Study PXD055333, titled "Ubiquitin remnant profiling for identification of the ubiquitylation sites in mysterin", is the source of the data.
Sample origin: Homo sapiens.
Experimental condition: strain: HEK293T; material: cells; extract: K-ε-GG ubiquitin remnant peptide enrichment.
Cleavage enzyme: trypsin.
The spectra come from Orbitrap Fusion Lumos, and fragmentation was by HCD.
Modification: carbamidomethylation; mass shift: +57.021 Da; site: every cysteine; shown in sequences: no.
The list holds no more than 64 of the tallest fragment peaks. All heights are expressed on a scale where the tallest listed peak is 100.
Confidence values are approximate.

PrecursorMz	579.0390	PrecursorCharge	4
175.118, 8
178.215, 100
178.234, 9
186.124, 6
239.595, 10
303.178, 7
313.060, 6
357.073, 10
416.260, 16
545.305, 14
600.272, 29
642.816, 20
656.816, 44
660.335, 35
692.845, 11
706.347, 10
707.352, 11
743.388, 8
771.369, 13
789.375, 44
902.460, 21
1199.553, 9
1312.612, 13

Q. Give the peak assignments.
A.
* 175.12 = y1 +R
* 303.18 = y2 +Q
* 416.26 = y3 +L
* 545.31 = y4 +E
* 660.34 = y5 +D
* 789.38 = y6 +E
* 902.46 = y7 +L
* 743.39 = b5
* 1199.55 = b9
* 600.27 = b9++
* 1312.61 = b10 +L
* 656.82 = b10++
* 706.35 = b11++ +V
* 771.37 = y6-H2O

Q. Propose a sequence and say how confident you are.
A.
- SK[+114.0429]YIHPDDELVLEDELQR [confident, 99%]

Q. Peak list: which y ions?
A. y1, y2, y3, y4, y5, y6 and y7.